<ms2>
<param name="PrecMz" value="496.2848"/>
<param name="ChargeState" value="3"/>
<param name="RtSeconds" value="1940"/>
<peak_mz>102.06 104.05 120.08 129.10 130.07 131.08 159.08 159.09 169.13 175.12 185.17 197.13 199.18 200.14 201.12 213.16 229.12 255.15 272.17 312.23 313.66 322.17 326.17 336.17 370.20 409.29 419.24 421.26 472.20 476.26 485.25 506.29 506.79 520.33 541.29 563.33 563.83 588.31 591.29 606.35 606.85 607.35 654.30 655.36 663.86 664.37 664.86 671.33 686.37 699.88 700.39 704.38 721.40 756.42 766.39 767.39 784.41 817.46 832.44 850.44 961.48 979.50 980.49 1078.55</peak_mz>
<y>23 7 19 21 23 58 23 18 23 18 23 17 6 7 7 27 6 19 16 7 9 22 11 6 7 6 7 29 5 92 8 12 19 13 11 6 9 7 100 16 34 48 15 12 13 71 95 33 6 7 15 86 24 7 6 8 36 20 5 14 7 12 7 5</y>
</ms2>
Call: VLVPVEEGGSVVFR - 0.99
Modified residues: none
Elemental formula: C68H111N17O20
Theoretical neutral mass: 1485.8191 Da
Error: +9.0 ppm
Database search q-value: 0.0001
Source protein: Hydrogenase (C3Y92_00580, A0A4P6HFE0)
Residues: 25-38
Order taken from the database: V1-L2, V12-F13
Annotation: Imm-E = 102.06; Imm-F = 120.08; y1+ = 175.12; a2+ = 185.17; b2+ = 213.16; b3+ = 312.23; internal PVE = 326.17; b4+ = 409.29; y3+ = 421.26; y4+ = 520.33; y11++ = 588.31; y5+ = 607.35; y6+ = 664.37; y7-NH3+ = 704.38; y7+ = 721.40; y8-H2O+ = 832.44; y8+ = 850.44; y9-H2O+ = 961.48; y9+ = 979.50; y10+ = 1078.55
Probable second peptide in the scan: AKGGNGWLLDGFPR [z=3] - b2+ = 200.14; y2+ = 272.17; y3+ = 419.24; y4+ = 476.26; b6+ = 485.25; y5+ = 591.29; b7+ = 671.33; b8+ = 784.41; y7+ = 817.46

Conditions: Mid-exponential cells pelleted, sonicated, reduced (DTT), urea-denatured, acrylamide-alkylated, protein aggregation capture on magnetic beads, on-bead trypsin digestion, C8 cleanup; label-free nLC-MS/MS on Orbitrap Exploris 480. Conditions of this sample: material: cells; genotype: wild type; treatment: electron donor: methanol; dose: 20 mM; medium: sulfate basal medium with cobalt and vitamin B12; time: mid-exponential phase. Proteins were subjected to digestion with trypsin. Mass spectrometer: Orbitrap Exploris 480. Fragmentation method: HCD.